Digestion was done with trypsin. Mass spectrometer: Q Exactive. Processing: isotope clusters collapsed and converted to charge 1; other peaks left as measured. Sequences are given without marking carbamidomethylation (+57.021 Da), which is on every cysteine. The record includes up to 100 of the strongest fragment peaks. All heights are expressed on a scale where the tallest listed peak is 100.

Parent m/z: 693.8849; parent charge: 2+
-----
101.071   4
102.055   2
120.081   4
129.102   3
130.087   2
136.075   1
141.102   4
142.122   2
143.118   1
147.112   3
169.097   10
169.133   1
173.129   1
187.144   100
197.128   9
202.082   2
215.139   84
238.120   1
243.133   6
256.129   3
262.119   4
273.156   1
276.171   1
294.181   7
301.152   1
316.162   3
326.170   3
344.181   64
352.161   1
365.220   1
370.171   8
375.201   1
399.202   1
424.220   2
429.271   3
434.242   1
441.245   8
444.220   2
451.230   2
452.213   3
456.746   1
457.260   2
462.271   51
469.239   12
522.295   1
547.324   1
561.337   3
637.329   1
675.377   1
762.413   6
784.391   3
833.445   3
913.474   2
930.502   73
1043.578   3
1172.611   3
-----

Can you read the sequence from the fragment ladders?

Precursor m/z 693.8849 at 2+ works out to 1385.755 Da neutral mass.

Reading from the C-terminal end, the y series starts at water plus a proton (19.018):
y1 147.112: +128.094 = K
y2 294.181: +147.069 = F
y3 365.220: +71.039 = A
y4 462.271: +97.051 = P
y5 561.337: +99.066 = V
y6 675.377: +114.040 = N
y7 762.413: +87.036 = S
y8 833.445: +71.032 = A
y9 930.502: +97.057 = P
y10 1043.578: +113.076 = L/I
y11 1172.611: +129.033 = E
From: last y ion; to: whole peptide (MH+); difference: 214.15 = a gap that fits L/I + T (order open)

b ladder (N-terminus first), start = proton (1.007):
b2 215.139: +214.132 = a gap that fits L/I + T (order open)
b3 344.181: +129.042 = E
b4 457.260: +113.079 = L/I

Together the steps give <gap 214.132>ELPASNVPAFK, with each open stretch written as its mass. Leu and Ile weigh the same, so both are written L.

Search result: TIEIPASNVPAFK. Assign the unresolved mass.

214.132 = TI (calculated 214.132)
Its calculated mass is 1385.755 Da, and the precursor gives 1385.755.

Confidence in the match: 99%
What each peak is: 102.055 [immonium E]; 120.081 [immonium F]; 129.102 [y1-H2O]; 130.087 [y1-NH3]; 141.102 [PA-CO internal]; 147.112 [y1]; 169.097 [PA internal]; 187.144 [a2]; 197.128 [b2-H2O]; 202.082 [SN internal]; 215.139 [b2]; 238.120 [PAS-H2O internal]; 243.133 [IE internal]; 256.129 [PAS internal]; 276.171 [y2-H2O]; 294.181 [y2]; 301.152 [SNV internal]; 316.162 [PAF internal]; 326.170 [b3-H2O]; 344.181 [b3]; 365.220 [y3]; 370.171 [PASN internal]; 429.271 [a4]; 456.746 [y9-H2O++]; 457.260 [b4]; 462.271 [y4]; 469.239 [PASNV internal]; 522.295 [y10++]; 561.337 [y5]; 675.377 [y6]; 762.413 [y7]; 833.445 [y8]; 913.474 [y9-NH3]; 930.502 [y9]; 1043.578 [y10]; 1172.611 [y11]